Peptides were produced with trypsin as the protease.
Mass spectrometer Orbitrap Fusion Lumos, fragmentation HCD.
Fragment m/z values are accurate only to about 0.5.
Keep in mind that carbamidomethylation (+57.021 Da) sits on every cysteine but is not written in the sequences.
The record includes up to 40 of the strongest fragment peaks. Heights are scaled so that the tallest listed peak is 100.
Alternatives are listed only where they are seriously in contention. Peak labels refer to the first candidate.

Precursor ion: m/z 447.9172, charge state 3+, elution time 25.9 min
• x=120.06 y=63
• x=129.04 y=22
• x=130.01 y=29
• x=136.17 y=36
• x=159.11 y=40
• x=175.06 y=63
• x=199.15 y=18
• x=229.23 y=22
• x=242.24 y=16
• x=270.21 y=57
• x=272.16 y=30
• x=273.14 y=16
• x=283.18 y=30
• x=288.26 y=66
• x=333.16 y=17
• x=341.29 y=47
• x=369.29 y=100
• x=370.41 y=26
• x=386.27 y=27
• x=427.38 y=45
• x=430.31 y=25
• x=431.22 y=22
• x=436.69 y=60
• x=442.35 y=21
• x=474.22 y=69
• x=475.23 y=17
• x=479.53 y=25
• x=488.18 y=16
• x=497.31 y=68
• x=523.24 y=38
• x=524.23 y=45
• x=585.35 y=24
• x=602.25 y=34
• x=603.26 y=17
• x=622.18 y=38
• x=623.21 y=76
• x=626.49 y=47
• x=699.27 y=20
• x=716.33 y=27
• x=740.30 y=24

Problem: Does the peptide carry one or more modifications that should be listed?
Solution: Negative.

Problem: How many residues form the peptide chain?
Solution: Length: 10 residues.

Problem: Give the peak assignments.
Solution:
175.06	y1 +R
288.26	y2 +L
474.22	y3 +W
602.25	y4 +Q
716.33	y5 +N
270.21	b2 +RL
369.29	b3 +V
497.31	b4 +Q
626.49	b5 +E
740.30	b6 +N
585.35	y4-NH3
129.04	a1
242.24	a2
341.29	a3
159.11	imm(W)
370.41	b3 iso1
475.23	y3 iso1
603.26	y4 iso1

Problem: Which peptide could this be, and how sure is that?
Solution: RLVQENQWLR [0.99]

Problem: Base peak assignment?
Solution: The peak at m/z 369.29 is assigned to b3, which represents the first 3 residues (RLV), charge 1+.

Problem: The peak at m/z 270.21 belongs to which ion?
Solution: The signal at m/z 270.21 is annotated b2: the first 2 residues (RL), charge 1+.

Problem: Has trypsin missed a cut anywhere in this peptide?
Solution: 1; cleavage was missed after R1.